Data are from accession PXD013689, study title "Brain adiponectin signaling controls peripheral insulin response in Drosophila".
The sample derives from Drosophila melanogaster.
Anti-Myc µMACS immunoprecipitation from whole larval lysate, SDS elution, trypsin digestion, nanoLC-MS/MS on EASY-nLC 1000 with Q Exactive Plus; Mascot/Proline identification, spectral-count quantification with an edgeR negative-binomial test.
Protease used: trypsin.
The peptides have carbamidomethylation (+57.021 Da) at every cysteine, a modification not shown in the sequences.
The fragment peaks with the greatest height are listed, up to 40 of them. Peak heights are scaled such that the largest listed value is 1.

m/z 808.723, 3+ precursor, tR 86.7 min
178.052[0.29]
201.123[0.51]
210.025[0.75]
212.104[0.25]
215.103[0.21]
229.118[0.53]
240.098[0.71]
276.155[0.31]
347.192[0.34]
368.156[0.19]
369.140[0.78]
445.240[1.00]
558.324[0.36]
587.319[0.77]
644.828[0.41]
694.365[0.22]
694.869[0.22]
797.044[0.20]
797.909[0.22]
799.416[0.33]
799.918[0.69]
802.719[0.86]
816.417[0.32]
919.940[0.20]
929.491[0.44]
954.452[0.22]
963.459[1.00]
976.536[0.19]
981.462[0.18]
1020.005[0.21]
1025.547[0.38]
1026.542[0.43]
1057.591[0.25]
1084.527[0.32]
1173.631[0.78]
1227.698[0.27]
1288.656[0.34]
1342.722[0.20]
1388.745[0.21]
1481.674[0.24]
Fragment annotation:
- 201.123: internal IS
- 212.104: internal PN
- 240.098: b2-NH3
- 368.156: b3-H2O
- 369.140: b3-NH3
- 445.240: y4
- 558.324: y5
- 797.909: y14++
- 802.719: prec-H2O+++
- 816.417: y7
- 919.940: y16++
- 929.491: y8
- 954.452: y17-H2O++
- 963.459: y17++
- 981.462: b17-H2O++
- 1020.005: y18++
- 1057.591: y9
- 1084.527: y19++
- 1227.698: y11
- 1342.722: y12
Possible identities:
1. QQEISEDDHDGIKIEELPNSK, probability 99%
PTMs: none
Explained intensity: 52%
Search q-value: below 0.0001
Organism: Drosophila melanogaster
Residues the ladder does not order: E6-D7, D8-H9, G11-I12, P18-K21